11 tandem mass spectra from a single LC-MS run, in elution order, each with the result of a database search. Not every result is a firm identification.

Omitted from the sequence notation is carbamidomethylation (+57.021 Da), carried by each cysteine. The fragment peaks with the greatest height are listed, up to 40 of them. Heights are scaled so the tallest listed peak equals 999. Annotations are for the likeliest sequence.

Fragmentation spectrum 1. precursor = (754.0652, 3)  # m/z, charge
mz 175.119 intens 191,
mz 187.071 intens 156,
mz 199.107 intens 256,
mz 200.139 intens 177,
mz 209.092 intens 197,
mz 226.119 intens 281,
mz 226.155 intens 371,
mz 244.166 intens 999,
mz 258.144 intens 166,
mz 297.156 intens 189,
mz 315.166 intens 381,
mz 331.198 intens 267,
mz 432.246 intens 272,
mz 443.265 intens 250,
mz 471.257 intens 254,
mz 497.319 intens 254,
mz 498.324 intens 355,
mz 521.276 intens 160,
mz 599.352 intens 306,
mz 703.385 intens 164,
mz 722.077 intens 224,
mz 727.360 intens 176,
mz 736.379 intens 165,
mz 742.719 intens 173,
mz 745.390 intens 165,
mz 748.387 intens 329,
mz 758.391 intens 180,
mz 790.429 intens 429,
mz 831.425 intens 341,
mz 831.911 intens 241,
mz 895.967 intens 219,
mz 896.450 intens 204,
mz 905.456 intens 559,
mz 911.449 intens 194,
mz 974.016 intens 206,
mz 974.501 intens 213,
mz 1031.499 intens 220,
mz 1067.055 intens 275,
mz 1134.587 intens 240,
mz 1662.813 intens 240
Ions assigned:
y2 +PK 244.166
y3 +S 331.198
y4 +T 432.246
y8 790.429
y9 +N[+0.9840] 905.456
y16++ 831.425
b2 +KA 200.139
b3 +D 315.166
b5 +GV 471.257
b6 +K 599.352
y2-H2O 226.155
b3-H2O 297.156
b14-NH3++ 727.360
precursor-NH3+++ 748.387
int. AD 187.071
int. PQ 226.119
Match: KADGVKPQTNSTKN[+0.9840]SSAITSPK (0.98)

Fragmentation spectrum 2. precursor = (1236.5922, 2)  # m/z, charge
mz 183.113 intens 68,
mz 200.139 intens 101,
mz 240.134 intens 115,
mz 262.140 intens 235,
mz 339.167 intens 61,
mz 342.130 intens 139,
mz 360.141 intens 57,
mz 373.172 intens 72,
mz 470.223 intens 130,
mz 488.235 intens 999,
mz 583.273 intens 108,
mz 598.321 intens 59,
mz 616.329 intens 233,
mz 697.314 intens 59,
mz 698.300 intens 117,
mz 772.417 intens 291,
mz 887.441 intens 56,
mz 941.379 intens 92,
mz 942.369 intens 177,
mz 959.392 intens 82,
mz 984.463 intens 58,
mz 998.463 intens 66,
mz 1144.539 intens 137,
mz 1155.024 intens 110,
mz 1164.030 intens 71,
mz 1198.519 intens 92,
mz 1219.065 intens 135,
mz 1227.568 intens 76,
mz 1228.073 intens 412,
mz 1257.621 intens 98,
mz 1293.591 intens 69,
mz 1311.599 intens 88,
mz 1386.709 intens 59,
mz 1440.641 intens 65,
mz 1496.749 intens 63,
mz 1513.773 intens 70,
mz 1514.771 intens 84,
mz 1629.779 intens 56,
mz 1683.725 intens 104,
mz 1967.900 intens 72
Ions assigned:
y2 +DK 262.140
y4 +PE 488.235
y5 +K 616.329
y7 +GV 772.417
y8 +D 887.441
y10 +EQ 1144.539
y11 +I 1257.621
y13 +QK 1513.773
b8 959.392
y3-H2O 373.172
y4-H2O 470.223
y5-H2O 598.321
y9-NH3 998.463
y13-NH3 1496.749
y20-NH3++ 1164.030
b3-H2O 339.167
b5-NH3 583.273
b6-H2O 697.314
b6-NH3 698.300
b8-H2O 941.379
b8-NH3 942.369
b10-NH3 1198.519
b11-NH3 1311.599
b12-NH3 1440.641
b14-NH3 1683.725
b17-NH3 1967.900
b17-NH3++ 984.463
b20-NH3++ 1155.024
a2 200.139
precursor-H2O++ 1227.568
precursor-NH3++ 1228.073
int. PED 342.130
y13 13C 1514.771
Match: QVEKN[+0.9840]DEDQKIEQDGVKPEDK (0.85)

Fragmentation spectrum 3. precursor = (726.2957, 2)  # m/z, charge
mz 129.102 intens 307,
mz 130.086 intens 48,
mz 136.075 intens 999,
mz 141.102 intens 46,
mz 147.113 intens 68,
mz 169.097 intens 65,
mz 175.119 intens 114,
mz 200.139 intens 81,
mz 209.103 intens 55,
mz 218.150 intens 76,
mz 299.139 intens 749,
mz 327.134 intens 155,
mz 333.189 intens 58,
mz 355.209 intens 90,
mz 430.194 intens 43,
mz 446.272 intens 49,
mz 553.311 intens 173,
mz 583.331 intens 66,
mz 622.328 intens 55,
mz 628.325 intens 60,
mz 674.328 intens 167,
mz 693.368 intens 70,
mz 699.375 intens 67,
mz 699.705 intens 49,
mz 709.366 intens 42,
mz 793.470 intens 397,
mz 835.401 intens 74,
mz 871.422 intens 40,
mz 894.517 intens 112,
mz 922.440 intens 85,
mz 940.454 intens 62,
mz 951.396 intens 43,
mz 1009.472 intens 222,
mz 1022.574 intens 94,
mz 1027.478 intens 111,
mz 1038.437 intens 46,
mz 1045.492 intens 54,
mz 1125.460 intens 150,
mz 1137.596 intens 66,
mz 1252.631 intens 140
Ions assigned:
y1 +K 147.113
y2 +A 218.150
y3 +H 355.209
y5 +PT 553.311
y9 951.396
y10 +S 1038.437
y11 +S 1125.460
b2 +YY 327.134
y1-H2O 129.102
y1-NH3 130.086
y2-H2O 200.139
y6-H3PO4 622.328
y7-H3PO4 709.366
y10-H3PO4 940.454
y11-H3PO4 1027.478
a2 299.139
int. HA 209.103
immonium Y 136.075
Match: YYSSGSSS[+79.9663]PTHAK (0.90) or YYSSGSS[+79.9663]SPTHAK (0.05)
The fragments leave the site open.

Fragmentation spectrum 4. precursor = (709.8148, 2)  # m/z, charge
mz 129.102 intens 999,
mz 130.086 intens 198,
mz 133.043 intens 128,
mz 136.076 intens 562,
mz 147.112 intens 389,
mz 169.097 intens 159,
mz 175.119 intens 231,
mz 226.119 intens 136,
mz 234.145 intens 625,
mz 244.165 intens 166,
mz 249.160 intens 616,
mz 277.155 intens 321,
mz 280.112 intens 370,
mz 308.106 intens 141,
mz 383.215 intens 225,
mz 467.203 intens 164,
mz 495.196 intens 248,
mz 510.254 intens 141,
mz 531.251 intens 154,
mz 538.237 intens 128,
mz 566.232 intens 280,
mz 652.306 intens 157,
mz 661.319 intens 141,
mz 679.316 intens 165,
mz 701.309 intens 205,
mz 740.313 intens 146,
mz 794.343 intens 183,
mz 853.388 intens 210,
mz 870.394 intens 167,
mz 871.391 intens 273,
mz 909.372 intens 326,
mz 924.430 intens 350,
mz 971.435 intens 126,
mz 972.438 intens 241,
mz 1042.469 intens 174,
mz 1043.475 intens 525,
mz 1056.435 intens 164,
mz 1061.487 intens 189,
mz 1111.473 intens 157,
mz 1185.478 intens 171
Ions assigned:
y1 +K 147.112
y2 +S 234.145
y4 +FE 510.254
y6 +DD 740.313
y7 +I 853.388
y8 +A 924.430
y9 +H 1061.487
y9++ 531.251
y12++ +GGQ 652.306
b5 495.196
b6 +A 566.232
b7 +I 679.316
b8 +D 794.343
b9 +D 909.372
b10 +F 1056.435
b11 +E 1185.478
y1-H2O 129.102
y1-NH3 130.086
y9-H2O 1043.475
a5 467.203
a6 538.237
precursor-NH3++ 701.309
Match: N[+0.9840]GGQHAIDDFESK (0.98)

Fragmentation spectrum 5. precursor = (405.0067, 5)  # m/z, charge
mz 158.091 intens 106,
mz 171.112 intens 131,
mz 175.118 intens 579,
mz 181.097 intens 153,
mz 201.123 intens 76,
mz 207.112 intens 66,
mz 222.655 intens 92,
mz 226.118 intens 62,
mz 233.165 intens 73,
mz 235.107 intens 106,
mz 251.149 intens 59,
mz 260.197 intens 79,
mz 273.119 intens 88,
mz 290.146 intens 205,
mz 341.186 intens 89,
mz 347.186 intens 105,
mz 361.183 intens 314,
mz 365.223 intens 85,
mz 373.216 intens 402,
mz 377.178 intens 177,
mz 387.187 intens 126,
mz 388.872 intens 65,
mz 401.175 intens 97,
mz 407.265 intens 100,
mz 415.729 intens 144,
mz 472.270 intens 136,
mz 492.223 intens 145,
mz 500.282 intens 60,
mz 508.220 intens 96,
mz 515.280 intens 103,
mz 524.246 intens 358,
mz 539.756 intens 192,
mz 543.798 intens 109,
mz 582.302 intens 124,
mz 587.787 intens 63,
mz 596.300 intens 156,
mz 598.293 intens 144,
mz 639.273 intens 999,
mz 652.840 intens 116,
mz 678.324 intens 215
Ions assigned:
y1 +R 175.118
y2 +D 290.146
y3 +A 361.183
y3++ 181.097
y4 +M 492.223
b9++ 539.756
b10++ +I 596.300
b11++ +I 652.840
y1-NH3 158.091
y2-NH3 273.119
b10-NH3++ 587.787
Match: KPDHKN[+0.9840]GHYIIPQMADR (0.85)

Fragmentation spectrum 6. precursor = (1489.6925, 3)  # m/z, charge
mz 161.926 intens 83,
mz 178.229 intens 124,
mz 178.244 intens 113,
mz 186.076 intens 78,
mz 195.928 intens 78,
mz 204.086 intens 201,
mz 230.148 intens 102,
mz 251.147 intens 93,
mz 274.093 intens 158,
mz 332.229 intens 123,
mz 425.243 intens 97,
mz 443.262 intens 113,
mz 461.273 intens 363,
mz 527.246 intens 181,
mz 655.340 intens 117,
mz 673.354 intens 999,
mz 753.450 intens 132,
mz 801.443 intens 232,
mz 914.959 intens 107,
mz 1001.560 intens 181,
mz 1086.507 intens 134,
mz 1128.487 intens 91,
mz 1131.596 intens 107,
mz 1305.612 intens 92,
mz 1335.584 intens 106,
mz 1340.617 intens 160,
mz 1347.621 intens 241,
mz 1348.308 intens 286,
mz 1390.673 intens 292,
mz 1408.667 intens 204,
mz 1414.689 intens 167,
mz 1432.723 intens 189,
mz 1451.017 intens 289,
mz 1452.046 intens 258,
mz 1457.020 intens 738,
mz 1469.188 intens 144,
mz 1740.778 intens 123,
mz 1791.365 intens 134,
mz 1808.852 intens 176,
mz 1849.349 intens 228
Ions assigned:
y3 +GKK 332.229
y4 +E 461.273
y6 +PD 673.354
y7 +K 801.443
y9 +SL 1001.560
y16++ 914.959
b7 753.450
y4-H2O 443.262
y6-H2O 655.340
y20-NH3++ 1086.507
int. PDEGK 527.246
Match: VTKPDLVHQEAVDKEES[+79.9663]YESSGEHESLTMESLKPDEGKK at M+1 (0.20) or VTKPDLVHQEAVDKEESYES[+79.9663]SGEHESLTMESLKPDEGKK at M+1 (0.15) or VTKPDLVHQEAVDKEESYESS[+79.9663]GEHESLTMESLKPDEGKK at M+1 (0.15)
The fragments leave the site open.

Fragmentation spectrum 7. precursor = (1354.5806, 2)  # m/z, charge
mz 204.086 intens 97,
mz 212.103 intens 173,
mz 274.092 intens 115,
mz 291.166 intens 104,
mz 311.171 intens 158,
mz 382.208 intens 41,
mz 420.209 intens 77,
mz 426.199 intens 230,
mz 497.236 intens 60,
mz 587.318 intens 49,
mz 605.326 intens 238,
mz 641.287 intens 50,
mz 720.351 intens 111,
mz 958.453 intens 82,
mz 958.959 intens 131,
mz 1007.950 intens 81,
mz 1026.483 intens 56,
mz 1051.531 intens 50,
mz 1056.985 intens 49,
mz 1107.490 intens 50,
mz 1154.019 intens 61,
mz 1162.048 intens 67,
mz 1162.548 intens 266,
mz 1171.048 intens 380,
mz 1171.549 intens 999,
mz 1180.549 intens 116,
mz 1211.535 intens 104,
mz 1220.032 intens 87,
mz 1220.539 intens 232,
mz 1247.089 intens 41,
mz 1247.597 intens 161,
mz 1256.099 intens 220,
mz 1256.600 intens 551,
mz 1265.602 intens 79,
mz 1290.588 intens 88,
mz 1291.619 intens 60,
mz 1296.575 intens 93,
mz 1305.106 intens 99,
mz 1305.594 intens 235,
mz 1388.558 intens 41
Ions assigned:
y3 +SGK 291.166
y4 +E 420.209
y6 +GK 605.326
y7 +D 720.351
y12 1388.558
b4 382.208
y6-H2O 587.318
y12-H3PO4 1290.588
y23-H3PO4++ 1220.032
y23-H3PO4++ 13C 1220.539
Match: AVPNVDAGS[+79.9663]IISDTERS[+79.9663]DDGKESGK at M+1 (0.35) or AVPNVDAGSIIS[+79.9663]DTERS[+79.9663]DDGKESGK at M+1 (0.25) or AVPNVDAGS[+79.9663]IISDT[+79.9663]ERSDDGKESGK at M+1 (0.15) or AVPNVDAGSIIS[+79.9663]DT[+79.9663]ERSDDGKESGK at M+1 (0.10)
The fragments leave the site open.

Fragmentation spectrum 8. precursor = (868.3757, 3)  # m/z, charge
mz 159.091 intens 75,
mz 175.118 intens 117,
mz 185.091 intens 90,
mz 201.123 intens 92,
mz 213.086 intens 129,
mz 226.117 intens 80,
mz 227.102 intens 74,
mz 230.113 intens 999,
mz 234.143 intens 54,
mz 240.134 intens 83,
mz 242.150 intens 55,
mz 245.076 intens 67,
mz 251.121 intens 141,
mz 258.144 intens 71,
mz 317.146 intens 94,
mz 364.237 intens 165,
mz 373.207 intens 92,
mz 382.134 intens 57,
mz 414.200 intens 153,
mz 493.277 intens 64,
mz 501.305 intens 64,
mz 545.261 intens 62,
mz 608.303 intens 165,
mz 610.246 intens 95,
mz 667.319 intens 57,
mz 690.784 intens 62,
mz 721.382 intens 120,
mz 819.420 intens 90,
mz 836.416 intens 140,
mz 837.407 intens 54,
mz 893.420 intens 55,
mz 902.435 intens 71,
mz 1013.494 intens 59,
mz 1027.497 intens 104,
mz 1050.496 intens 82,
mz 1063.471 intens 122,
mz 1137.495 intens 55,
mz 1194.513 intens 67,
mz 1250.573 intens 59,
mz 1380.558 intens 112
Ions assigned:
y2 +PN 230.113
y3 +S 317.146
y4 +P 414.200
y9 1027.497
b3 +LLH 364.237
b4 +E 493.277
b5 +D 608.303
b6 +L 721.382
b7 +D 836.416
y2-NH3 213.086
int. PS 185.091
int. QP 226.117
int. EK-H2O 240.134
int. LQ 242.150
int. ED 245.076
int. EK 258.144
int. HED 382.134
Match: LLHEDLDES[+79.9663]DDDVDEKLQPSPN (0.90)

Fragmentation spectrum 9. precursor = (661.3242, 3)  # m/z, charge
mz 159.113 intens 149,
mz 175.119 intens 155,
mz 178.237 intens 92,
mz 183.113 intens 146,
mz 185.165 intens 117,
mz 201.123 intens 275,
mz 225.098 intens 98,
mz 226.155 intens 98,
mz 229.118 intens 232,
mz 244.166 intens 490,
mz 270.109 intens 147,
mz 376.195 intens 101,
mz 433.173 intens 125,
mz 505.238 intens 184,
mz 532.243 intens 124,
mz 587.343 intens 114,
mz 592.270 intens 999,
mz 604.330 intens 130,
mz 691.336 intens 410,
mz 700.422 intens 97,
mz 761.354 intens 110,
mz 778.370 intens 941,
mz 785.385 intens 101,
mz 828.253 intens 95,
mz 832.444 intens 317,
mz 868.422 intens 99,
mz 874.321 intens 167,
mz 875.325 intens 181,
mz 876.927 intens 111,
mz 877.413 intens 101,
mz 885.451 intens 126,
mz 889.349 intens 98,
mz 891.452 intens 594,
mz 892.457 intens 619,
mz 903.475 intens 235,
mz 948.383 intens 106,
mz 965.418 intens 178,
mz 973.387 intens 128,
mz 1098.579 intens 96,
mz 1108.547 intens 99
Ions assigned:
y5 604.330
y7 +DL 832.444
y8 +A 903.475
y13++ 785.385
y15++ +SI 885.451
b8 965.418
y15-NH3++ 876.927
b5-NH3 532.243
b8-NH3 948.383
Match: NPSIHWDDIADLEEAKK at M+1 (0.75) or N[+0.9840]PSIHWDDIADLEEAKK (0.10)
Either deamidation, or the instrument picked a heavier isotope.

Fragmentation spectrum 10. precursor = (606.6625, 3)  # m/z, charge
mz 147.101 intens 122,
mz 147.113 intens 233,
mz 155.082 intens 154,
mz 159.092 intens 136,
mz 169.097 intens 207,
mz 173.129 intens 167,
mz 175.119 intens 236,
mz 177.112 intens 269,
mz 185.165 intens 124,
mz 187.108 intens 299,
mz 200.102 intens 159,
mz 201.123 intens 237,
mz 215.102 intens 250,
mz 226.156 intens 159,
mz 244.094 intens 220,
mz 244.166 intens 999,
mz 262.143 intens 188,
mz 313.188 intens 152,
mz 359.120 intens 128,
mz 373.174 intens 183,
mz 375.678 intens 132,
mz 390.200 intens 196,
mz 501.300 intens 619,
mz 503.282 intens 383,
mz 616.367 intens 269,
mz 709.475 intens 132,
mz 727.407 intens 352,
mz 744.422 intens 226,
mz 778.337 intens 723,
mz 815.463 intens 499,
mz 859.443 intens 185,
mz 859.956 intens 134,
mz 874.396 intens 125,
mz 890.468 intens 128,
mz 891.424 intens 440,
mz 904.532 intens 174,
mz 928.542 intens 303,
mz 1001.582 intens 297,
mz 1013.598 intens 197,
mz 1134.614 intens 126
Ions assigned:
y1 +R 175.119
Match: SAPSILSSGQVGQVGKFR (0.25) or PPPGSRSTVAQSPPQRR (0.20) or VGGVGVPAAPSITAVT[+79.9663]VNK at M+1 (0.05) or VGGVGVPAAPSIT[+79.9663]AVTVNK at M+1 (0.05)

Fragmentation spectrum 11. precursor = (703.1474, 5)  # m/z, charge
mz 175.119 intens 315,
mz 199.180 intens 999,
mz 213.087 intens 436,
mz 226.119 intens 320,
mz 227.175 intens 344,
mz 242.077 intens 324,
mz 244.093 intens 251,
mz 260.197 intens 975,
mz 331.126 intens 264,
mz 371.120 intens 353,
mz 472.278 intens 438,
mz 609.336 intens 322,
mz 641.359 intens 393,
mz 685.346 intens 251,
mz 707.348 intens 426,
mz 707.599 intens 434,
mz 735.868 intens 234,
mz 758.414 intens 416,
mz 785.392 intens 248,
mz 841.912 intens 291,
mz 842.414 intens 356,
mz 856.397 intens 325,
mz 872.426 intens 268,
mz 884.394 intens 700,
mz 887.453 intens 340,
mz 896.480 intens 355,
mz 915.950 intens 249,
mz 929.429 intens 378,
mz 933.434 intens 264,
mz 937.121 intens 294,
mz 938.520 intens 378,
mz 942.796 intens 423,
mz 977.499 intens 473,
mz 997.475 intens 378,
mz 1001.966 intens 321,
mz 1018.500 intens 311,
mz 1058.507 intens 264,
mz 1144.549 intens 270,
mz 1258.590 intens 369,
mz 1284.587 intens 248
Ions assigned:
y2 +IK 260.197
y4 +PD 472.278
y5 +H 609.336
y7 +CD 884.394
y8 +I 997.475
y9 +F 1144.549
y10 +N 1258.590
y16++ 933.434
y17++ +H 1001.966
y18++ +I 1058.507
y25+++ 942.796
b2 +LL 227.175
b7 685.346
a2 199.180
int. PD 213.087
int. GAP 226.119
int. QD 244.093
int. QDS 331.126
Match: LLQDSGAPDGTLNIIHGQHDAVNFICDHPDIK at M+1 (0.70) or LLQDSGAPDGTLN[+0.9840]IIHGQHDAVNFICDHPDIK (0.15)
Either deamidation, or the instrument picked a heavier isotope.

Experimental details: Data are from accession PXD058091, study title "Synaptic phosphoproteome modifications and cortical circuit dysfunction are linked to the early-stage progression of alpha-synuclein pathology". Taxonomy: Mus musculus. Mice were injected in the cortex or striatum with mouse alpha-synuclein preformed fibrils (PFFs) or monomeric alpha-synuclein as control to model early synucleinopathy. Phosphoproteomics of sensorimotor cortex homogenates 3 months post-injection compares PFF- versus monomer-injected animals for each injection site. Cortex homogenized in ammonium bicarbonate with inhibitors, acetone precipitated, reduced/alkylated (iodoethanol), barocycler trypsin digestion, C18 desalting, PolyMAC phosphopeptide enrichment; nanoLC C18 160-min gradient, Orbitrap Fusion Lumos DDA HCD. Conditions of this sample: strain: C57; material: sensorimotor cortex homogenate; treatment: alpha-synuclein preformed fibrils; time: 3 months post-injection; extract: phosphopeptide enrichment (PolyMAC). The peptides result from digestion with trypsin. These are HCD spectra acquired on Orbitrap Fusion Lumos.